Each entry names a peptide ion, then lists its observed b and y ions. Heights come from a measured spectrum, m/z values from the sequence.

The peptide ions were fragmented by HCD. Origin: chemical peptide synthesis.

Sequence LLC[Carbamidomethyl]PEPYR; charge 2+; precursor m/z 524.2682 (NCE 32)
175.1190(110) = y1,
227.1754(180) = b2,
331.1689(100) = y5^2,
387.2061(110) = b3,
411.1842(280) = y6^2,
435.2350(280) = y3,
564.2776(90) = y4,
661.3304(999) = y5,
821.3610(480) = y6,
934.4451(50) = y7

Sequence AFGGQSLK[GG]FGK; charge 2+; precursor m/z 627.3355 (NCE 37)
147.1128(250) = y1,
204.1343(559) = y2,
219.1128(549) = b2,
276.1343(140) = b3,
333.1557(60) = b4,
351.2027(999) = y3,
554.2827(110) = b10^2,
593.3406(919) = y4,
706.4246(360) = y5,
793.4567(869) = y6,
921.5153(180) = y7,
978.5367(290) = y8,
1035.5582(849) = y9

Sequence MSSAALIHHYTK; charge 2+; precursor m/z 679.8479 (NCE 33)
147.1128(310) = y1,
219.0798(440) = b2,
248.1605(370) = y2,
306.1118(160) = b3,
377.1489(130) = b4,
399.7165(20) = y6^2,
411.2238(370) = y3,
448.1860(190) = b5,
474.7396(20) = b9^2,
491.7771(160) = y8^2,
527.2957(200) = y9^2,
548.2827(819) = y4,
556.2713(40) = b10^2,
561.2701(190) = b6,
570.8116(400) = y10^2,
606.7952(90) = b11^2,
614.3276(400) = y11^2,
674.3542(70) = b7,
685.3416(999) = y5,
798.4257(679) = y6,
811.4131(140) = b8,
911.5098(679) = y7,
948.4720(150) = b9,
982.5469(629) = y8,
1053.5840(260) = y9,
1111.5353(90) = b10,
1140.6160(450) = y10,
1212.5830(40) = b11,
1227.6481(290) = y11

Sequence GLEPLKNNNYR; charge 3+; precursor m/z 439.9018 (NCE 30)
171.1128(500) = b2,
175.1190(210) = y1,
300.1554(40) = b3,
338.1823(160) = y2,
404.7067(120) = y6^2,
452.2252(210) = y3,
461.2487(140) = y7^2,
509.7751(999) = y8^2,
566.2681(669) = y4,
572.2933(30) = b10^2,
808.4060(500) = y6,
921.4901(250) = y7

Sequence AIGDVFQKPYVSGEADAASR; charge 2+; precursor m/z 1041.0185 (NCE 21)
175.1190(60) = y1,
262.1510(40) = y2,
333.1881(40) = y3,
404.2252(350) = y4,
456.2453(60) = b5,
590.2892(70) = y6,
603.3137(100) = b6,
731.3723(250) = b7,
739.8654(40) = y14^2,
776.3533(60) = y8,
813.3995(150) = y15^2,
859.4672(470) = b8,
862.9338(410) = y16^2,
910.4467(90) = b18^2,
948.9579(170) = y18^2,
962.4537(40) = y10,
1125.5171(40) = y11,
1218.6517(120) = b11,
1222.5698(999) = y12,
1350.6648(180) = y13,
1478.7234(50) = y14,
1491.7478(50) = b14,
1625.7919(60) = y15,
1677.8119(110) = b16

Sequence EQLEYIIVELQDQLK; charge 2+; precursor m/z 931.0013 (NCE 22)
147.1128(60) = y1,
258.1085(170) = b2,
260.1969(50) = y2,
371.1925(120) = b3,
388.2554(40) = y3,
500.2351(150) = b4,
503.2824(230) = y4,
631.3409(210) = y5,
663.2985(230) = b5,
681.3874(20) = y11^2,
744.4250(270) = y6,
776.3825(420) = b6,
802.4507(30) = y13^2,
873.4677(619) = y7,
889.4666(260) = b7,
972.5360(769) = y8,
988.5350(190) = b8,
1085.6201(999) = y9,
1117.5775(140) = b9,
1198.7042(480) = y10,
1230.6616(80) = b10,
1358.7202(40) = b11,
1361.7675(410) = y11,
1473.7472(20) = b12,
1490.8101(220) = y12,
1601.8058(20) = b13,
1603.8942(160) = y13,
1714.8898(40) = b14

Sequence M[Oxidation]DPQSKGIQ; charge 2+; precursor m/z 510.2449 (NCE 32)
147.0764(679) = y1,
260.1605(70) = y2,
263.0696(609) = b2,
379.2138(739) = y7^2,
445.2769(110) = y4,
532.3090(260) = y5,
660.3675(140) = y6,
757.4203(999) = y7,
760.3294(110) = b7,
872.4472(110) = y8,
873.4135(110) = b8

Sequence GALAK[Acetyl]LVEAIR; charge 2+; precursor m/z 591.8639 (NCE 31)
129.0659(30) = b2,
175.1190(160) = y1,
242.1499(519) = b3,
288.2030(60) = y2,
313.1870(160) = b4,
359.2401(180) = y3,
435.7740(130) = y7^2,
471.2926(80) = y8^2,
483.2926(150) = b5,
488.2827(340) = y4,
527.8346(70) = y9^2,
587.3511(669) = y5,
596.3766(70) = b6,
695.4450(20) = b7,
700.4352(999) = y6,
824.4876(10) = b8,
870.5407(629) = y7,
895.5247(20) = b9,
941.5778(559) = y8,
1054.6619(50) = y9

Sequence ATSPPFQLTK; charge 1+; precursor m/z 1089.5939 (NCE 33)
248.1605(20) = y2,
357.1768(20) = b4,
361.2445(20) = y3,
489.3031(80) = y4,
636.3715(20) = y5,
729.3566(130) = b7,
733.4243(150) = y6,
830.4771(999) = y7,
842.4407(80) = b8,
917.5091(170) = y8,
943.4883(40) = b9

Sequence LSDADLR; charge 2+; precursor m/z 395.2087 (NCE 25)
175.1190(30) = y1,
201.1234(210) = b2,
288.2030(400) = y2,
316.1503(30) = b3,
403.2299(60) = y3,
474.2671(160) = y4,
502.2144(10) = b5,
589.2940(679) = y5,
676.3260(999) = y6

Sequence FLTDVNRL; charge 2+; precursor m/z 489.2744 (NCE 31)
261.1598(120) = b2,
402.2459(70) = y3,
501.3144(220) = y4,
616.3413(200) = y5,
717.3890(999) = y6,
830.4730(120) = y7

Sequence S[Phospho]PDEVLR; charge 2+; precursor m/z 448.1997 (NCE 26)
175.1190(210) = y1,
265.0584(70) = b2,
288.2030(250) = y2,
364.7005(969) = y6^2,
387.2714(260) = y3,
509.1279(20) = b4,
516.3140(999) = y4,
631.3409(490) = y5,
728.3937(330) = y6

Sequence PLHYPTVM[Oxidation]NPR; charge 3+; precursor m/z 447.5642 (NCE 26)
175.1190(60) = y1,
211.1441(30) = b2,
267.1287(80) = y4^2,
272.1717(250) = y2,
304.6632(70) = b5^2,
316.6629(100) = y5^2,
348.2030(320) = b3,
355.1870(340) = b6^2,
386.2146(490) = y3,
404.7213(60) = b7^2,
415.7131(350) = y7^2,
478.2390(20) = b8^2,
497.2448(50) = y8^2,
511.2664(470) = b4,
533.2501(999) = y4,
535.2604(30) = b9^2,
622.3162(20) = y10^2,
632.3185(390) = y5,
709.3668(330) = b6,
733.3661(170) = y6,
808.4352(100) = b7,
830.4189(150) = y7